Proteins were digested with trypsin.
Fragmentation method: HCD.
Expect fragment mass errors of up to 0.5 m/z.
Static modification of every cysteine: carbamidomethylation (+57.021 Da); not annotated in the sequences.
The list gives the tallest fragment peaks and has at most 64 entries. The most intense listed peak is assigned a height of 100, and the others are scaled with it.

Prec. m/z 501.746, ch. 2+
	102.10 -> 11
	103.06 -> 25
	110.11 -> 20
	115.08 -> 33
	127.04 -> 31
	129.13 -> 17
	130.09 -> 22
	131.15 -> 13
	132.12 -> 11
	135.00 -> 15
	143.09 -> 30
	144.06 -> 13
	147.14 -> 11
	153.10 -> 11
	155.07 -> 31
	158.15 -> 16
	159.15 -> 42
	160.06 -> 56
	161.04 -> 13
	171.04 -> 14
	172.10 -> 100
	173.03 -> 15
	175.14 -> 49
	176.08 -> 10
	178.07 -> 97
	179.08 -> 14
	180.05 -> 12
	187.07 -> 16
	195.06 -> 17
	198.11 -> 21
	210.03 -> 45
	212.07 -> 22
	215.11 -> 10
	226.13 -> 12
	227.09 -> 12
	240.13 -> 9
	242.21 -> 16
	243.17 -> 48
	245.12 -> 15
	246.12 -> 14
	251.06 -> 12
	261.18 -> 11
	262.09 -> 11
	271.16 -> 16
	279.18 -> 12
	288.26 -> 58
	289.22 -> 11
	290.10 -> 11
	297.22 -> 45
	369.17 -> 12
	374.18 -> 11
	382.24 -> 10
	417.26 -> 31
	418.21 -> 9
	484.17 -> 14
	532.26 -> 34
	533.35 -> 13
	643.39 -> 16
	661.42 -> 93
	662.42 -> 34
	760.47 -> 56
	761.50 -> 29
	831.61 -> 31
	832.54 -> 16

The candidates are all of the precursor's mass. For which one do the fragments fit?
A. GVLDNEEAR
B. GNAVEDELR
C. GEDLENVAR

B = GNAVEDELR.

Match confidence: almost certain, 99%
Marked peaks:
* 172.10 = b2
* 661.42 = y5
* 288.26 = y2
* 760.47 = y6
* 175.14 = y1
* 243.17 = b3
* 662.42 = y5 13C
* 532.26 = y4
* 155.07 = b2-NH3
* 417.26 = y3
* 831.61 = y7
* 761.50 = y6 13C
* 158.15 = y1-NH3
* 832.54 = y7 13C
* 643.39 = y5-H2O
* 533.35 = y4 13C
* 226.13 = b3-NH3
* 215.11 = a3
* 418.21 = y3 13C